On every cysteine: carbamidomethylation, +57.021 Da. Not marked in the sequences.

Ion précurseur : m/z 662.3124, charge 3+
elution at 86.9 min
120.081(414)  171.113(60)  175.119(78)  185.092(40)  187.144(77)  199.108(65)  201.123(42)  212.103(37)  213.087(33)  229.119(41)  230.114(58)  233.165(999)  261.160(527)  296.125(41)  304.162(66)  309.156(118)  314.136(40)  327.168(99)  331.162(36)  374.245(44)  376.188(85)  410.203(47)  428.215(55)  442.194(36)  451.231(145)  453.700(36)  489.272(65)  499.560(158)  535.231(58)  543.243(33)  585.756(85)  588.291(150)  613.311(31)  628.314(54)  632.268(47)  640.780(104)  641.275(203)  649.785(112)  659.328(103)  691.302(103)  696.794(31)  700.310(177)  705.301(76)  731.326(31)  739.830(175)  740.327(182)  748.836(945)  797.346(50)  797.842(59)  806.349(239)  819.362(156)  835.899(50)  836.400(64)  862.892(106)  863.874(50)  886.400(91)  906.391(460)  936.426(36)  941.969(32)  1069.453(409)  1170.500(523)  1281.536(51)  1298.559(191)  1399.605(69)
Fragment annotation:
ion	m/z
Imm-F	120.081
int PT-CO	171.113
y1+	175.119
int DP-CO	185.092
int PT	199.108
int LD-CO	201.123
int TQ-H2O	212.103
int DP	213.087
int LD	229.119
int TQ	230.114
a2+	233.165
b2+	261.160
int DPT-H2O	296.125
y2+	304.162
int PTQ-H2O	309.156
int DPT	314.136
int PTQ	327.168
int TQT	331.162
b3+	374.245
int FLD	376.188
int PTQT	428.215
int DPTQ	442.194
y3+	451.231
y7++	453.700
b4+	489.272
y8++	535.231
y9++	585.756
y4+	588.291
y10-H2O++	640.780
y10-NH3++	641.275
y10++	649.785
y5+	659.328
y11-H2O++	691.302
y11++	700.310
y12-H2O++	739.830
y12-NH3++	740.327
y12++	748.836
y13-H2O++	797.346
y13-NH3++	797.842
y13++	806.349
y6+	819.362
y14++	862.892
y7+	906.391
y15++	936.426
y8+	1069.453
y9+	1170.500
y10-NH3+	1281.536
y10+	1298.559
y11+	1399.605
Putative IDs:
- LFLDPTQTYSCAHFER | very strong, 99%
Cleavages seen: 15 of 15
Protein's organism: Mycobacterium tuberculosis
Residues the ladder does not order: none

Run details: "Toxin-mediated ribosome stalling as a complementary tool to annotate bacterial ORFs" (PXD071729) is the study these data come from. The sample was obtained from Mycobacterium tuberculosis H37Rv. The protease used was trypsin. The data come from Orbitrap Eclipse.